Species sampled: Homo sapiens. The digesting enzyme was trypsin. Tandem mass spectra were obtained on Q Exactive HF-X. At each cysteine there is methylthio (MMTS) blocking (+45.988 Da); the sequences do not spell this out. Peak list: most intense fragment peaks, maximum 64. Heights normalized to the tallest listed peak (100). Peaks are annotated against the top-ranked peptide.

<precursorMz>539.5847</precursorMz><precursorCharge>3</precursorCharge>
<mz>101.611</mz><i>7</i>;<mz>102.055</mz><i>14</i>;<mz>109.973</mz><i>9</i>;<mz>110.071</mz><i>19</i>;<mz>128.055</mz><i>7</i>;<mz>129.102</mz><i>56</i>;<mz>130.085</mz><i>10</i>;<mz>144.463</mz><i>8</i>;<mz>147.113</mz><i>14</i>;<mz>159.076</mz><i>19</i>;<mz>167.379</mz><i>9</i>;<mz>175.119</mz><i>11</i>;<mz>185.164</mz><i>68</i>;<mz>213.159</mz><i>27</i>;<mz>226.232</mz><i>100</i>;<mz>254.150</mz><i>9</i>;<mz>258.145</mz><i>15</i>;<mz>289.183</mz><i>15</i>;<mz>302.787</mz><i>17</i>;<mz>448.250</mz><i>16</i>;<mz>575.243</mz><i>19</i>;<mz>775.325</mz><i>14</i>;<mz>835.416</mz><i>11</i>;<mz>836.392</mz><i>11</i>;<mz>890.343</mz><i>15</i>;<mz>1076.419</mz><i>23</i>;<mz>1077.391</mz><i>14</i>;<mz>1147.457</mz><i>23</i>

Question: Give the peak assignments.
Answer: y1 +K (147.113) | y3 +AA (289.183) | y5 +CH (575.243) | y7 +AE (775.325) | y8 +D (890.343) | y10 +GE (1076.419) | y11 +A (1147.457) | b2 +VL (213.159) | y1-H2O (129.102) | y1-NH3 (130.085) | a2 (185.164) | internal-TG (159.076) | internal-TGV (258.145) | immonium E (102.055) | immonium H (110.071)

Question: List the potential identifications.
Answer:
#1 VLTGVAGEDAECHAAK (confidence 99%)